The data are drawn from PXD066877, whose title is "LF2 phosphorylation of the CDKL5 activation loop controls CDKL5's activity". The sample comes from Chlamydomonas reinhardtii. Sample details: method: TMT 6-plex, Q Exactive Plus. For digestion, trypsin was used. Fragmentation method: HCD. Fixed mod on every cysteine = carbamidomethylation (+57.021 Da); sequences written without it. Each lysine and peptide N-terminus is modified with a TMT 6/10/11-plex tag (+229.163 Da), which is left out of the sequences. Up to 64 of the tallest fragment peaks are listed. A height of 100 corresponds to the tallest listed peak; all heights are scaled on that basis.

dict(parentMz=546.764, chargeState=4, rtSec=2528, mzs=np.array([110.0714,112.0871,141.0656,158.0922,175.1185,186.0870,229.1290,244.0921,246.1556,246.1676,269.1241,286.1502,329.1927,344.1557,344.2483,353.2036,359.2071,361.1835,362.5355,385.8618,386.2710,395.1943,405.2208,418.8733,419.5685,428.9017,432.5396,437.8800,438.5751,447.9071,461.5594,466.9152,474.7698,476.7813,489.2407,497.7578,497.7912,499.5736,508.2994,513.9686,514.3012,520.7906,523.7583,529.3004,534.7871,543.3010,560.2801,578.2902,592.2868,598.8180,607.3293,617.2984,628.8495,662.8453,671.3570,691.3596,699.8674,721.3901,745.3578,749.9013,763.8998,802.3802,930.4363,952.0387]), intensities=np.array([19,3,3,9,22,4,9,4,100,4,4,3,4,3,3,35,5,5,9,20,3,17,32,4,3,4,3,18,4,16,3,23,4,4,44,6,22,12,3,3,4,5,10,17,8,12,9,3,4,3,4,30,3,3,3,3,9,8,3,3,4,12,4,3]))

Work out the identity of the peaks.
110.0714 (H immonium), 112.0871 (R-NH3 immonium), 158.0922 (y1-NH3), 175.1185 (y1), 186.0870 (int GAG), 229.1290 (y2-NH3), 244.0921 (int GAD), 246.1556 (y2), 286.1502 (int RE), 344.1557 (y3-NH3), 361.1835 (y3), 386.2710 (b1), 395.1943 (b7^3), 418.8733 (b8^3), 437.8800 (b9^3), 461.5594 (b10^3), 474.7698 (b6-H3PO4^2), 489.2407 (y5), 499.5736 (b12^3), 523.7583 (b6^2), 543.3010 (b7-H3PO4^2), 560.2801 (y6), 592.2868 (b7^2), 607.3293 (b9-H3PO4^2), 617.2984 (y7), 671.3570 (b11-H3PO4^2), 699.8674 (b12-H3PO4^2), 745.3578 (y9), 763.8998 (b14-H3PO4^2), 802.3802 (y10), 930.4363 (y12)

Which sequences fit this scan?
RHS(ph)REAHAGAGGAGAGADAR (confidence 99%)

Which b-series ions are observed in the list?
b1, b6, b7, b8, b9, b10 and b12.

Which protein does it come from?
Protein kinase domain-containing protein (CHLRE_10g434500v5, A0A2K3DA31), residues 1310 to 1329.

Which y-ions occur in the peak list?
y1, y2, y3, y5, y6, y7, y9, y10 and y12.

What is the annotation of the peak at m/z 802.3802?
m/z 802.3802 is labelled y10, which refers to the last 10 residues (GGAGAGADAR), charge 1+.